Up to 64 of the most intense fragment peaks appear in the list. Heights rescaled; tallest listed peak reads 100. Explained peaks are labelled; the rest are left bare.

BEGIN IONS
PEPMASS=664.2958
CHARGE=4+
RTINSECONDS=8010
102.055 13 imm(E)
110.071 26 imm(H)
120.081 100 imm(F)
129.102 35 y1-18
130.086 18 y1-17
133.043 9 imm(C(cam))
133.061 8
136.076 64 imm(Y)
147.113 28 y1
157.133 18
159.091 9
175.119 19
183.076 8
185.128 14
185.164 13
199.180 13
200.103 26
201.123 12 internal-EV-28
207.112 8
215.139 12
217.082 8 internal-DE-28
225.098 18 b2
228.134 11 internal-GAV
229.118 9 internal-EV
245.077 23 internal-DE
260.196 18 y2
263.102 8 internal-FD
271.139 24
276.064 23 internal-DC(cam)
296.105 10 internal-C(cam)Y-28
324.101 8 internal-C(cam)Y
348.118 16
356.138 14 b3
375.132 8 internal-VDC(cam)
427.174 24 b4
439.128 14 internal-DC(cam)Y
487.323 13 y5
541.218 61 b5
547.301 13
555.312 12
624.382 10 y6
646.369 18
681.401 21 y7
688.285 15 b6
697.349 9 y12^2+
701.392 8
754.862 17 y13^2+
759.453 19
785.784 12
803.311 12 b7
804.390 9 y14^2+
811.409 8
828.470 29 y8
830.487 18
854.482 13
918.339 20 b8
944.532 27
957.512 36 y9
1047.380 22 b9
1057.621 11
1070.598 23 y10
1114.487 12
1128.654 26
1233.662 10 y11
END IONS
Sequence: HSMANFDDEVDC(cam)YIEFGHGAVLK
Reliability: 0.99
Monoisotopic mass: 2653.1577 Da | Mass error: -1.4 ppm | Backbone bonds with an ion: 19 of 22 | Stretches of unproven order: H1-S2, G19-V21

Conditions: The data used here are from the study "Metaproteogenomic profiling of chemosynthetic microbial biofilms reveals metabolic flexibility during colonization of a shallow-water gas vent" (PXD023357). The sample: organism: microbial mat metagenome (Epsilon- and Gammaproteobacteria); material: filamentous microbial biofilm; setting: shallow-water marine gas vent, about 3 m depth; extract: total protein, Laemmli buffer and urea, in-gel trypsin digest; method: label-free nanoLC-MS/MS, C18, Q Exactive HF, data-dependent acquisition. The enzyme used for digestion was trypsin.